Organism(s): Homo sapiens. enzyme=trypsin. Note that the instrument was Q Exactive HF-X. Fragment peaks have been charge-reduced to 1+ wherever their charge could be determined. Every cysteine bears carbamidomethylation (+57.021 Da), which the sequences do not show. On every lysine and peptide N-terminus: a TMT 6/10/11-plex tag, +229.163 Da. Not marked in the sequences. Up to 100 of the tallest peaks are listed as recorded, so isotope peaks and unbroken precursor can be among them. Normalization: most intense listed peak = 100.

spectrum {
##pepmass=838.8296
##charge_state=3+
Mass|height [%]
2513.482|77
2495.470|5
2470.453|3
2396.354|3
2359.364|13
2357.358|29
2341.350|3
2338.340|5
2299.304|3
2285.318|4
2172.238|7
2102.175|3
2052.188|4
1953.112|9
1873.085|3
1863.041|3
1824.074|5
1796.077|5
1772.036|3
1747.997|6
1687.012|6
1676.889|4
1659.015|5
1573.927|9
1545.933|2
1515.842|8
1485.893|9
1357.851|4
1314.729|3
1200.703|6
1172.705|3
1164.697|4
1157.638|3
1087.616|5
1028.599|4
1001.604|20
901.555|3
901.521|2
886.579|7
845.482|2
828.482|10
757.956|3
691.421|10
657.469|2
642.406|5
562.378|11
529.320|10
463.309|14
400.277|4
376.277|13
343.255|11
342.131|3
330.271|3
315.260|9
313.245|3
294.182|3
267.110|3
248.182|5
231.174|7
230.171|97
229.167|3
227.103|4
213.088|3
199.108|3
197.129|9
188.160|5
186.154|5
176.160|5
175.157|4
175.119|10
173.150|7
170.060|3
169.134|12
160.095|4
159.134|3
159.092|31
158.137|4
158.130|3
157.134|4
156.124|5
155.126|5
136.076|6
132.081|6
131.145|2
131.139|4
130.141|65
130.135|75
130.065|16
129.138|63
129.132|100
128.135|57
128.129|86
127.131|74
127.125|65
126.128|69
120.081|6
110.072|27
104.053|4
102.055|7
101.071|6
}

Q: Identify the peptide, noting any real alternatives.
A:
* LGELTGTVKESLHEVSK (99%)

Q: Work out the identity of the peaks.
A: 129.132 reporter, 230.171 whole tag, 128.129 reporter, 130.135 reporter, 127.131 reporter, 126.128 reporter, 127.125 reporter, 130.141 reporter, 129.138 reporter, 128.135 reporter, 110.072 Imm-H, 463.309 y2, 376.277 y1, 562.378 y3, 343.255 b1, 691.421 y4, 828.482 y5, 529.320 b3, 1573.927 b11, 315.260 a1, 1953.112 b14, 102.055 Imm-E, 231.174 whole tag 13C, 2172.238 y16, 1687.012 b12, 1824.074 b13, 1659.015 a12, 642.406 b4, 1796.077 a13, 1028.599 y7, 1357.851 b9, 131.139 reporter, 2052.188 b15, 400.277 b2, 1157.638 y8, 1873.085 y13, 1772.036 y12, 757.956 y9 2+, 1545.933 a11, 131.145 reporter, 901.521 b7

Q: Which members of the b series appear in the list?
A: b1, b2, b3, b4, b7, b9, b11, b12, b13, b14 and b15.